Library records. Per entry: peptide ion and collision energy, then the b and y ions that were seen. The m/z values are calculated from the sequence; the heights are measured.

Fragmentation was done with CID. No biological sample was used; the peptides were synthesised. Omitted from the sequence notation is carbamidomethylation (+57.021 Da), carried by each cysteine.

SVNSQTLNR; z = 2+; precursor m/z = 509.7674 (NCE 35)
(832.427,100) <y7>;
(416.717,97) <y7^2+>;
(503.294,47) <y4>;
(718.384,35) <y6>;
(289.162,32) <y2>;
(187.108,26) <b2>;
(631.352,23) <y5>;
(402.246,22) <y3>;
(301.151,12) <b3>;
(388.183,10) <b4>;
(617.289,8) <b6>;
(175.119,7) <y1>;
(516.241,7) <b5>;
(730.373,7) <b7>;
(844.416,6) <b8>;
(359.696,3) <y6^2+>;
(466.251,3) <y8^2+>

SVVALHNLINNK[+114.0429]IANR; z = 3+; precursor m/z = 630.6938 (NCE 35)
(473.283,100) <y4>;
(802.953,79) <y13^2+>;
(852.487,68) <y14^2+>;
(710.892,59) <y11^2+>;
(947.567,50) <b9>;
(360.199,49) <y3>;
(834.483,39) <b8>;
(472.257,37) <y7^2+>;
(943.507,32) <y7>;
(709.399,31) <b12^2+>;
(474.287,27) <b9^2+>;
(767.434,27) <y12^2+>;
(415.236,20) <y6^2+>;
(715.421,19) <y5>;
(607.356,18) <b6>;
(528.799,15) <y8^2+>;
(289.162,14) <y2>;
(357.213,14) <b4>;
(829.464,14) <y6>;
(531.309,13) <b10^2+>;
(1061.610,13) <b10>;
(358.214,12) <y5^2+>;
(361.203,10) <b7^2+>;
(417.745,10) <b8^2+>;
(470.297,10) <b5>;
(585.341,10) <y9^2+>;
(588.330,10) <b11^2+>;
(801.460,10) <b14^2+>;
(286.176,9) <b3>;
(765.941,9) <b13^2+>;
(187.108,7) <b2>;
(721.399,7) <b7>;
(858.481,7) <b15^2+>;
(642.363,6) <y10^2+>;
(1175.653,6) <b11>;
(1056.591,3) <y8>;
(304.182,1) <b6^2+>;
(902.021,1) <y15^2+>;
(1169.675,1) <y9>

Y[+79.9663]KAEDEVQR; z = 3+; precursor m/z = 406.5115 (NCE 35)
(303.178,100) <y2>;
(458.178,81) <b7^2+>;
(388.183,30) <y6^2+>;
(402.246,20) <y3>;
(816.281,20) <b6>;
(175.119,18) <y1>;
(201.627,17) <y3^2+>;
(344.123,17) <b5^2+>;
(572.212,17) <b4>;
(522.208,11) <b8^2+>;
(687.239,11) <b5>;
(286.609,10) <b4^2+>;
(323.661,9) <y5^2+>;
(531.289,8) <y4>;
(487.749,7) <y8^2+>;
(372.132,6) <b2>;
(266.148,4) <y4^2+>;
(443.169,3) <b3>;
(152.092,2) <y2^2+>;
(423.701,2) <y7^2+>;
(646.315,2) <y5>

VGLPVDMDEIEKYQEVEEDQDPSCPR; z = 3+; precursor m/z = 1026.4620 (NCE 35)
(616.287,100) <y5>;
(1404.602,89) <y23^2+>;
(1231.549,80) <b21^2+>;
(1232.485,75) <y10>;
(974.400,43) <y8>;
(616.746,35) <y10^2+>;
(731.314,35) <y6>;
(1403.607,27) <b24^2+>;
(1174.036,26) <b20^2+>;
(1103.442,22) <y9>;
(1110.007,20) <b19^2+>;
(1306.542,19) <y21^2+>;
(859.373,16) <y7>;
(923.451,15) <b16^2+>;
(1249.028,15) <y20^2+>;
(1331.553,13) <y11>;
(987.972,12) <b17^2+>;
(1183.508,12) <y19^2+>;
(940.410,10) <y15^2+>;
(1004.931,10) <y16^2+>;
(1052.493,10) <b18^2+>;
(1198.566,9) <b11>;
(1460.596,9) <y12>;
(873.916,8) <b15^2+>;
(1489.724,8) <b13>;
(1069.523,7) <b10>;
(1125.995,7) <y18^2+>;
(876.362,6) <y14^2+>;
(1061.473,6) <y17^2+>;
(1323.592,6) <b23^2+>;
(1356.076,6) <y22^2+>;
(432.202,5) <y3>;
(581.329,5) <b6>;
(809.395,5) <b14^2+>;
(1326.661,5) <b12>;
(1746.825,5) <b15>;
(1845.894,5) <b16>;
(466.302,4) <b5>;
(712.370,4) <b7>;
(956.439,4) <b9>;
(1617.783,4) <b14>;
(519.234,3) <y4>;
(730.802,3) <y12^2+>;
(794.831,3) <y13^2+>;
(827.397,3) <b8>;
(1280.076,3) <b22^2+>;
(666.280,2) <y11^2+>;
(1974.937,2) <b17>;
(367.234,1) <b4>;
(745.366,1) <b13^2+>;
(1588.654,1) <y13>

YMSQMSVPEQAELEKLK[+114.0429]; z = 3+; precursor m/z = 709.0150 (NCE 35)
(649.851,100) <y10^2+>;
(915.967,56) <y15^2+>;
(502.335,34) <y3>;
(744.461,34) <y5>;
(924.395,32) <b8>;
(631.377,26) <y4>;
(827.343,18) <b7>;
(382.143,16) <b3>;
(873.504,16) <y6>;
(742.901,15) <y12^2+>;
(374.240,13) <y2>;
(808.422,13) <y13^2+>;
(641.242,12) <b5>;
(295.111,11) <b2>;
(601.325,10) <y9^2+>;
(872.451,9) <y14^2+>;
(944.541,9) <y7>;
(261.156,7) <y1>;
(1072.600,7) <y8>;
(699.385,6) <y11^2+>;
(536.803,5) <y8^2+>;
(876.403,5) <b15^2+>;
(932.945,5) <b16^2+>;
(981.487,5) <y16^2+>;
(1053.438,5) <b9>;
(1252.534,5) <b11>;
(372.734,4) <y5^2+>;
(510.202,4) <b4>;
(472.774,3) <y7^2+>;
(316.192,2) <y4^2+>;
(437.256,2) <y6^2+>;
(728.274,2) <b6>;
(1298.695,2) <y10>;
(1381.576,1) <b12>

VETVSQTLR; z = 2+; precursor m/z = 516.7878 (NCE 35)
(804.457,100) <y7>;
(604.341,54) <y5>;
(229.118,34) <b2>;
(703.410,20) <y6>;
(330.166,12) <b3>;
(429.234,10) <b4>;
(389.251,9) <y3>;
(402.732,9) <y7^2+>;
(288.203,6) <y2>;
(175.119,4) <y1>;
(644.325,4) <b6>;
(467.254,3) <y8^2+>;
(745.373,3) <b7>;
(858.457,3) <b8>;
(933.500,2) <y8>

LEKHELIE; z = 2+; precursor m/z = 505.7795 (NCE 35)
(432.253,100) <b7^2+>;
(750.414,31) <b6>;
(768.425,22) <y6>;
(863.499,20) <b7>;
(375.711,17) <b6^2+>;
(384.716,17) <y6^2+>;
(261.145,15) <y2>;
(243.134,11) <b2>;
(637.330,8) <b5>;
(640.330,6) <y5>;
(449.237,5) <y7^2+>;
(148.060,4) <y1>;
(897.468,3) <y7>;
(371.229,2) <b3>;
(374.229,2) <y3>

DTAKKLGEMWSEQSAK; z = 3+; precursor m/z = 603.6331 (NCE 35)
(649.315,100) <y6>;
(835.394,65) <y7>;
(761.390,43) <y13^2+>;
(796.909,42) <y14^2+>;
(697.343,33) <y12^2+>;
(831.893,33) <b15^2+>;
(562.283,27) <y5>;
(576.753,21) <y10^2+>;
(433.241,20) <y4>;
(966.435,15) <y8>;
(688.829,13) <b12^2+>;
(487.752,12) <b9^2+>;
(752.859,12) <b13^2+>;
(544.309,11) <b5>;
(843.457,10) <b8>;
(416.214,9) <b4>;
(418.201,9) <y7^2+>;
(657.393,9) <b6>;
(548.242,8) <y9^2+>;
(624.308,8) <b11^2+>;
(217.082,7) <b2>;
(357.711,7) <b7^2+>;
(580.792,7) <b10^2+>;
(974.498,7) <b9>;
(305.182,6) <y3>;
(483.721,4) <y8^2+>;
(714.414,4) <b7>;
(218.150,3) <y2>;
(325.161,3) <y6^2+>;
(422.232,3) <b8^2+>;
(633.295,3) <y11^2+>;
(847.433,3) <y15^2+>;
(1152.499,3) <y10>;
(288.119,2) <b3>;
(329.200,2) <b6^2+>;
(1160.577,2) <b10>;
(1265.583,2) <y11>

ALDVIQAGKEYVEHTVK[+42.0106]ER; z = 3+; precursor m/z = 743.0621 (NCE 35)
(914.981,100) <y15^2+>;
(1022.029,65) <y17^2+>;
(794.410,54) <y13^2+>;
(858.439,47) <y14^2+>;
(674.383,35) <y5>;
(758.891,35) <y12^2+>;
(300.155,26) <b3>;
(811.442,26) <y6>;
(573.336,20) <y4>;
(399.224,19) <b4>;
(711.404,19) <b7>;
(777.402,19) <b14^2+>;
(940.485,18) <y7>;
(964.515,18) <y16^2+>;
(406.225,16) <y6^2+>;
(666.333,16) <y10^2+>;
(1027.034,16) <b18^2+>;
(1025.563,15) <b10>;
(474.267,14) <y3>;
(827.925,14) <b15^2+>;
(601.812,11) <y9^2+>;
(708.872,9) <b13^2+>;
(1188.626,9) <b11>;
(1416.737,9) <b13>;
(512.308,8) <b5>;
(730.381,8) <y11^2+>;
(640.366,7) <b6>;
(594.817,6) <b11^2+>;
(877.460,6) <b16^2+>;
(1039.553,6) <y8>;
(1202.616,6) <y9>;
(513.285,5) <b10^2+>;
(896.520,5) <b9>;
(962.512,5) <b17^2+>;
(1287.694,5) <b12>;
(520.280,4) <y8^2+>;
(768.425,4) <b8>;
(304.162,3) <y2>;
(470.746,3) <y7^2+>;
(644.351,3) <b12^2+>;
(1331.659,2) <y10>;
(448.764,1) <b9^2+>

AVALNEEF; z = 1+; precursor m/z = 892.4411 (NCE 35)
(727.362,100) <b7>;
(722.336,60) <y6>;
(598.320,52) <b6>;
(651.298,36) <y5>;
(469.277,23) <b5>;
(538.214,23) <y4>;
(424.171,13) <y3>;
(355.234,12) <b4>;
(295.129,3) <y2>